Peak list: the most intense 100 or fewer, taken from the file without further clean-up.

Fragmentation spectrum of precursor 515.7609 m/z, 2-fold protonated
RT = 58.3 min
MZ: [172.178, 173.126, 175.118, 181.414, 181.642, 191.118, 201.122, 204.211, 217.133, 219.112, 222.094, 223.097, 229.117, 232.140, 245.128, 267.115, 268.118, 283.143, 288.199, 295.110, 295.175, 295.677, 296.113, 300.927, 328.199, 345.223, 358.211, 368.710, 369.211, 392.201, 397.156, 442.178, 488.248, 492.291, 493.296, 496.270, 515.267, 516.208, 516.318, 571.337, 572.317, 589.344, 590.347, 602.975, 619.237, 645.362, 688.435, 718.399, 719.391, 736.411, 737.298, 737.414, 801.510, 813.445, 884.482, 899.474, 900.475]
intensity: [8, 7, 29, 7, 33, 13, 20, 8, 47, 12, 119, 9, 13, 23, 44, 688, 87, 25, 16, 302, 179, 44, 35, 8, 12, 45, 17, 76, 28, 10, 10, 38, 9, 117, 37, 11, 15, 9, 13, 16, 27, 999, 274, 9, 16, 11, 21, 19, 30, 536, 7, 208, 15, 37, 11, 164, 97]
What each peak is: y1 +R (175.118); y2 +G (232.140); y3 +L (345.223); y4 +F (492.291); y5 +P (589.344); y5²⁺ (295.175); y6 +F (736.411); y6²⁺ (368.710); y7 +Y (899.474); b2 +MY (295.110); b3 +F (442.178); y3-NH3 (328.199); y5-NH3 (572.317); y6-NH3 (719.391); a2 (267.115); int(FP-CO) (217.133); int(FP) (245.128); int(PFL) (358.211); a2 iso1 (268.118); y5²⁺ iso1 (295.677); b2 iso1 (296.113); y6²⁺ iso1 (369.211); y4 iso1 (493.296); y5 iso1 (590.347); y6 iso1 (737.414); y7 iso1 (900.475)
Candidates: {"MYFPFLGR": "99%"}
Mods: none; Elemental formula: C51H71N11O10S; Intensity explained: 89%; Bonds covered: 7 of 7; Source protein: Sterol esterase TGL1 (TGL1, P34163)

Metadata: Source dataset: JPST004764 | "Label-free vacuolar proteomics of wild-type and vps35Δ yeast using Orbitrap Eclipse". The analysed material came from Saccharomyces cerevisiae. Experimental condition: strain: BY4741; material: isolated vacuoles; genotype: vps35 deletion; time: stationary phase. The digest was prepared with trypsin. Instrument used: Orbitrap Eclipse. Fragmentation used: HCD.